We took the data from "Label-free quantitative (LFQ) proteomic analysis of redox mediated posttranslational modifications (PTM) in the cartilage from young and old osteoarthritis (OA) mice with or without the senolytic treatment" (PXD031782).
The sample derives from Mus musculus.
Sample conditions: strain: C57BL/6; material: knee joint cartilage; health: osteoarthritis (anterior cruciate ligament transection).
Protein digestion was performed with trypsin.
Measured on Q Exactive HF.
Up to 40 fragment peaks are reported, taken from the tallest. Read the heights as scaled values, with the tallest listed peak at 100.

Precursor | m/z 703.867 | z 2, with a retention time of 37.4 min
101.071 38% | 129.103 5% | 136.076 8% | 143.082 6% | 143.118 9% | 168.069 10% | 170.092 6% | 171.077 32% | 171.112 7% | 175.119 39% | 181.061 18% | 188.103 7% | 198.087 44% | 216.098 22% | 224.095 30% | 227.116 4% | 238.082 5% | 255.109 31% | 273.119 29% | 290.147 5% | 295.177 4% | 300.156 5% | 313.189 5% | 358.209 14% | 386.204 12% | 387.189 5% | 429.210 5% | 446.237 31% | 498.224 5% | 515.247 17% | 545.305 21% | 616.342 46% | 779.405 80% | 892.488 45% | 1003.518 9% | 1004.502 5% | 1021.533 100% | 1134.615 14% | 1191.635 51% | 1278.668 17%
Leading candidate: [Carbamidomethyl]-ASGIELYAVGVDR 0.85
Formula: C61H99N17O21 | Bonds covered: 11 of 12 | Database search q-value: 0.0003 | Protein match: Matrilin-3 (Matn3, O35701) | Residues: 207-219 | Observed mass: 1405.719 Da
Fragment annotation: 175.12 is y1; 290.15 is y2; 446.24 is y4; 545.31 is y5; 616.34 is y6; 779.41 is y7; 892.49 is y8; 1021.53 is y9; 1134.62 is y10; 1191.64 is y11; 1278.67 is y12; 216.10 is b2; 273.12 is b3; 386.20 is b4; 515.25 is b5; 429.21 is y4-NH3; 1003.52 is y9-H2O; 1004.50 is y9-NH3; 198.09 is b2-H2O; 255.11 is b3-H2O; 101.07 is a1; 188.10 is a2; 358.21 is a4; 143.12 is internal GI-CO; 171.11 is internal GI; 300.16 is internal GIE; 387.19 is internal SGIE; 136.08 is Imm-Y